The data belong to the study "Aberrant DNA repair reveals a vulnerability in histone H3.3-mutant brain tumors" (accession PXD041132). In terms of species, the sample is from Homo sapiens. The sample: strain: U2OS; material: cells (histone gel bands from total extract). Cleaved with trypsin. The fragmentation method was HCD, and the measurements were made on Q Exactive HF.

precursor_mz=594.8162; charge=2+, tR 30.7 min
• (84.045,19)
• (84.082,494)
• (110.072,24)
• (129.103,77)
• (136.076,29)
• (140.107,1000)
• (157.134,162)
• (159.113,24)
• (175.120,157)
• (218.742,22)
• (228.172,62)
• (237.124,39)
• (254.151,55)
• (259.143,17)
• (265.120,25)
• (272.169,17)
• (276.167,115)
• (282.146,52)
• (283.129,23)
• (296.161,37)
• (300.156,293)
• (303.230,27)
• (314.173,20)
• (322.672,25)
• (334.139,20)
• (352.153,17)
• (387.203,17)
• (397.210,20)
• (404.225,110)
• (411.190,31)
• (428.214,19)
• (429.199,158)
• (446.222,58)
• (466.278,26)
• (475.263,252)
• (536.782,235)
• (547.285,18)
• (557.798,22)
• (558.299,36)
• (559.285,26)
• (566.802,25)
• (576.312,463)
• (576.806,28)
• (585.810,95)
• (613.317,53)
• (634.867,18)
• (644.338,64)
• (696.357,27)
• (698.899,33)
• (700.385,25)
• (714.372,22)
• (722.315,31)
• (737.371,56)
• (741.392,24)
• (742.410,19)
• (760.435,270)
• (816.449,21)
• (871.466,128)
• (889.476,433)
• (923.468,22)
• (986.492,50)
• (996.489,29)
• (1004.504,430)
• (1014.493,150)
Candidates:
#1 K[Propionyl]DEK[Propionyl]TAQTR (prob. 0.80)
#2 [Propionyl]-KDEK[Propionyl]TAQTR (prob. 0.10)
Too few site-determining ions to place the modification firmly.
Organism: Homo sapiens
Assignments (best match): 175.120: y1 | 276.167: y2 | 404.225: y3 | 475.263: y4 | 576.312: y5 | 760.435: y6 | 889.476: y7 | 1004.504: y8 | 300.156: b2 | 429.199: b3 | 613.317: b4 | 714.372: b5 | 259.143: y2-NH3 | 387.203: y3-NH3 | 558.299: y5-H2O | 559.285: y5-NH3 | 871.466: y7-H2O | 986.492: y8-H2O | 282.146: b2-H2O | 283.129: b2-NH3 | 411.190: b3-H2O | 696.357: b5-H2O | 157.134: a1 | 585.810: precursor-H2O^2 | 296.161: internal-EK[Propionyl]-H2O | 314.173: internal-EK[Propionyl] | 84.045: immonium E-H2O